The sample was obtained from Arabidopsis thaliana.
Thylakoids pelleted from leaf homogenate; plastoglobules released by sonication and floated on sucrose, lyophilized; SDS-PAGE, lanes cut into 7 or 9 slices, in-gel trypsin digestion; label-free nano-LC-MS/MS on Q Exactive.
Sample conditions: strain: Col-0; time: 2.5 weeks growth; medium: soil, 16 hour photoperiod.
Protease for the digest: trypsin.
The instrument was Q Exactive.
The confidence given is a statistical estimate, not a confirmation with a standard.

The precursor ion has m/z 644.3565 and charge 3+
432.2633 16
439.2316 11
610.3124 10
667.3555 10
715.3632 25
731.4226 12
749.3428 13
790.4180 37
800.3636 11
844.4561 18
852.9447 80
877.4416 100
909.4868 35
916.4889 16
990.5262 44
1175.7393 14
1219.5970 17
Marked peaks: 432.2633 -> y3+ +REK | 877.4416 -> y8+ | 990.5262 -> y9+ +L | 852.9447 -> y15++ | 909.4868 -> y16++ +L
Interpretation: LLEDKLTQLSGSVDREK
Assignment confidence: probable
Molecular formula: C82H143N23O30; Calculated mass: 1930.0371 Da; Error: +5.5 ppm; Matched intensity: 59%; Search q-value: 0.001; Order not shown by the fragments: E3-Q8, S10-D14, R15-K17